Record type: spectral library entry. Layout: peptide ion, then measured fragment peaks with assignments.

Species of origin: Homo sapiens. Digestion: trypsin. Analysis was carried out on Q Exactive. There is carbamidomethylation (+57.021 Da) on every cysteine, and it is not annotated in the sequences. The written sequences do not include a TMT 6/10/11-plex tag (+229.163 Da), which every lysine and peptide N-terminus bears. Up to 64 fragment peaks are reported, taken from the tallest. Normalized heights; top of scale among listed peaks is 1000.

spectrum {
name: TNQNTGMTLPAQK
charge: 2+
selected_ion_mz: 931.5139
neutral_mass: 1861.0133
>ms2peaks
	100.0960 : 26
	173.1415 : 42
	176.1598 : 152
	178.2469 : 138
	186.1521 : 45
	188.1597 : 86
	229.1665 : 28
	230.1702 : 1000 cleaved tag
	248.1798 : 45
	287.1913 : 55
	290.1165 : 33 TGM internal
	297.1560 : 54 PAQ internal
	303.2229 : 104 a_1+
	315.1664 : 29
	330.1810 : 47
	331.2178 : 216 b_1+
	348.2249 : 28
	359.2125 : 113
	373.1534 : 30
	376.2757 : 385 y_1+
	385.7039 : 46
	417.2652 : 66 a_2+
	445.2601 : 185 b_2+
	462.2869 : 101
	472.2965 : 107
	487.3074 : 65 y_2-NH3+
	504.3340 : 249 y_2+
	514.2989 : 57
	545.3246 : 151 a_3+
	557.3862 : 26
	573.3182 : 176 b_3+
	575.3708 : 80 y_3+
	585.3793 : 57
	655.3983 : 31 y_4-NH3+
	659.3655 : 59 a_4+
	670.3332 : 24 b_4-NH3+
	672.4242 : 806 y_4+
	687.3613 : 221 b_4+
	731.4494 : 29
	760.4141 : 100 a_5+
	785.5067 : 107 y_5+
	788.4095 : 80 b_5+
	817.4362 : 30 a_6+
	827.4178 : 35 b_6-H2O+
	845.4306 : 281 b_6+
	886.5564 : 61 y_6+
	913.5663 : 37
	914.5492 : 25
	948.4764 : 153 a_7+
	959.4474 : 65 b_7-NH3+
	976.4712 : 327 b_7+
	1016.4682 : 48
	1017.5959 : 26 y_7+
	1031.5125 : 27
	1032.4923 : 53
	1033.4977 : 140
	1049.5267 : 117 a_8+
	1059.5089 : 110 b_8-H2O+
	1074.6141 : 56 y_8+
	1077.5188 : 329 b_8+
	1145.5806 : 26
	1162.6077 : 82 a_9+
	1172.5912 : 76 b_9-H2O+
	1190.6018 : 140 b_9+
}
Confidence: 99%

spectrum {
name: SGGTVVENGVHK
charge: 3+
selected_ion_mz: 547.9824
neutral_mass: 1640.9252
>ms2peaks
	102.0548 : 90 Imm-E
	110.0713 : 632 Imm-H
	147.3351 : 38
	156.0766 : 81
	166.0610 : 68
	171.1498 : 35
	172.0718 : 47 NG internal
	173.1497 : 52
	175.1188 : 47
	176.1185 : 99
	176.1597 : 38
	178.2499 : 134
	186.1528 : 51
	188.1600 : 67
	201.1229 : 36 TV internal
	226.0826 : 72
	226.1185 : 47
	230.1704 : 1000 cleaved tag
	235.1189 : 63
	248.1664 : 47
	248.1809 : 108
	266.0776 : 39
	301.2065 : 32
	301.2430 : 38
	317.2023 : 75 b_1+
	331.1994 : 42
	331.2372 : 39
	337.1309 : 39
	355.2083 : 34
	358.2201 : 37
	359.2479 : 47 y_1-NH3+
	374.2236 : 46 b_2+
	375.2728 : 35
	376.2764 : 724 y_1+
	386.2583 : 45
	403.2511 : 35 a_3+
	427.4343 : 35
	431.2455 : 204 b_3+
	488.2655 : 139
	504.2997 : 299 a_4+
	504.3365 : 69
	513.3360 : 775 y_2+
	514.2833 : 155 b_4-H2O+
	515.8211 : 50
	531.2925 : 34
	532.2944 : 837 b_4+
	587.3329 : 33
	603.3683 : 321 a_5+
	612.4014 : 39 y_3+
	613.3525 : 64 b_5-H2O+
	617.4204 : 70
	631.3636 : 687 b_5+
	631.4161 : 44
	669.4279 : 40 y_4+
	702.4338 : 87 a_6+
	730.4319 : 148 b_6+
	783.4692 : 42 y_5+
	844.0664 : 33
	859.4744 : 121 b_7+
	937.5140 : 41
	973.5185 : 81 b_8+
	989.6100 : 32
	1030.5332 : 42 b_9+
	1267.9468 : 35
}
Confidence: 99%

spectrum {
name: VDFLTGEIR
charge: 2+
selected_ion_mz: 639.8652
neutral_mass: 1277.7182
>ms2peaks
	102.0550 : 120 Imm-E
	110.0719 : 337
	116.0706 : 91
	120.0808 : 102 Imm-F
	136.0755 : 85
	156.1130 : 98
	158.0922 : 205 y_1-NH3+
	173.0927 : 68
	173.1494 : 69
	173.7941 : 68
	175.1190 : 737 y_1+
	178.2510 : 583
	197.1283 : 104 LT-H2O internal
	215.1383 : 85 LT internal
	226.1798 : 67
	230.1701 : 1000 cleaved tag
	271.1768 : 187 y_2-NH3+
	288.1190 : 130 TGE internal
	288.2028 : 946 y_2+
	301.2437 : 249 a_1+
	315.2555 : 118
	325.2479 : 67
	329.2379 : 211 b_1+
	343.2367 : 108
	357.2043 : 76
	367.2271 : 81
	376.1870 : 74 DFL internal
	376.2758 : 110
	394.2323 : 69
	402.2166 : 77
	428.3455 : 66
	444.2654 : 785 b_2+
	457.2412 : 83 y_4-NH3+
	474.2674 : 72 y_4+
	501.2858 : 149
	552.2233 : 90
	561.3594 : 80
	563.3417 : 98 a_3+
	585.4363 : 72
	591.3344 : 583 b_3+
	600.3560 : 130
	619.2772 : 76
	676.4230 : 108 a_4+
	704.4161 : 306 b_4+
	713.4432 : 79
	757.4327 : 83
	761.4388 : 100
	787.4580 : 68 b_5-H2O+
	805.4653 : 186 b_5+
	807.4473 : 73
	835.4683 : 804 y_7+
	844.4763 : 119 b_6-H2O+
	862.4870 : 298 b_6+
	914.2075 : 78
	921.4698 : 130
	934.4578 : 75
	950.4948 : 300 y_8+
	963.5372 : 299 a_7+
	991.5298 : 479 b_7+
	1043.5668 : 79
	1049.5618 : 133
	1106.5762 : 89
	1120.6008 : 489
	1123.6110 : 661
}
Confidence: 99%

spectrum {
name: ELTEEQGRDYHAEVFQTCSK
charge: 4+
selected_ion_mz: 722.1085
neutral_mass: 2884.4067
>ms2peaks
	101.0711 : 70 Imm-Q
	101.3891 : 38
	102.0547 : 47 Imm-E
	106.5718 : 40
	107.8290 : 46
	108.2132 : 41
	109.0704 : 47
	110.0712 : 609 Imm-H
	113.8636 : 37
	114.1339 : 45
	117.9709 : 42
	118.4691 : 36
	120.0806 : 147 Imm-F
	120.1353 : 40
	136.0753 : 54 Imm-Y
	144.9459 : 58
	152.8256 : 46
	164.5827 : 53
	173.1488 : 53
	176.1594 : 86
	186.1522 : 60
	188.1597 : 74
	230.1700 : 1000 cleaved tag
	248.1800 : 101
	286.0453 : 60
	306.8034 : 59
	311.1772 : 70
	331.1978 : 100
	345.1970 : 140
	359.2116 : 126 b_1+
	361.2098 : 350
	376.2755 : 301 y_1+
	445.2599 : 95
	446.2986 : 86
	463.3077 : 227 y_2+
	473.2558 : 143
	474.2945 : 166
	496.2736 : 180
	559.3029 : 149
	573.3458 : 86 b_3+
	575.3425 : 93
	587.2962 : 254
	590.0732 : 71
	603.3338 : 179
	623.3381 : 322 y_3+
	651.3381 : 262
	690.3531 : 96
	702.3844 : 78 b_4+
	711.8536 : 135
	724.3834 : 153 y_4+
	780.3890 : 114
	835.4204 : 89 y_5-NH3+
	894.9233 : 82
	1027.8772 : 71
	1271.5883 : 70
	1287.6384 : 636 b_9+
	1335.6720 : 66
	1450.7017 : 419 b_10+
	1559.7671 : 84 a_11+
	1587.7566 : 207 b_11+
}
Confidence: 99%

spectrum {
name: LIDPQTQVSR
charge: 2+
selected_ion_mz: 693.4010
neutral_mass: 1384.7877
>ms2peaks
	101.0711 : 29 Imm-Q
	110.0714 : 37
	112.0871 : 22 Imm-R-NH3
	115.0867 : 29
	158.0926 : 27 y_1-NH3+
	173.1497 : 19
	175.1189 : 89 y_1+
	178.2504 : 30
	186.1528 : 27
	188.1597 : 20
	198.1238 : 11 PQ-CO internal
	212.1030 : 14 QT-H2O internal
	226.1186 : 81 PQ internal
	230.1134 : 48 QT internal
	230.1702 : 431 cleaved tag
	245.1244 : 36 y_2-NH3+
	262.1510 : 28 y_2+
	309.1559 : 27 PQT-H2O internal
	315.2593 : 160 a_1+
	323.1351 : 13
	327.1658 : 42 PQT internal
	329.1819 : 20 TQV internal
	341.1458 : 15 DPQ internal
	343.2295 : 13
	343.2540 : 208 b_1+
	344.1925 : 35 y_3-NH3+
	376.2754 : 34
	427.2281 : 11
	428.3433 : 23 a_2+
	437.2145 : 21
	455.2252 : 54 PQTQ internal
	456.3380 : 83 b_2+
	471.3131 : 25
	473.3642 : 11
	474.2502 : 14
	475.3438 : 11
	489.2777 : 16 y_4+
	499.3803 : 23
	526.2986 : 15
	536.2830 : 11
	554.2930 : 36 PQTQV internal
	571.3646 : 445 b_3+
	590.3248 : 29 y_5+
	668.4166 : 18 b_4+
	685.4427 : 11
	768.4808 : 22 a_5+
	771.4097 : 55
	780.3990 : 12
	796.4757 : 55 b_5+
	797.4251 : 74 y_7-H2O+
	800.4103 : 13
	815.4355 : 1000 y_7+
	879.5129 : 26 b_6-H2O+
	897.5222 : 26 b_6+
	913.4341 : 18 y_8-NH3+
	914.5483 : 25
	930.4623 : 26 y_8+
	1025.5840 : 16 b_7+
	1043.5475 : 30 y_9+
	1156.6328 : 14
	1213.6554 : 17
	1227.6791 : 15
	1228.6677 : 66
	1230.6791 : 65
}
Confidence: 99%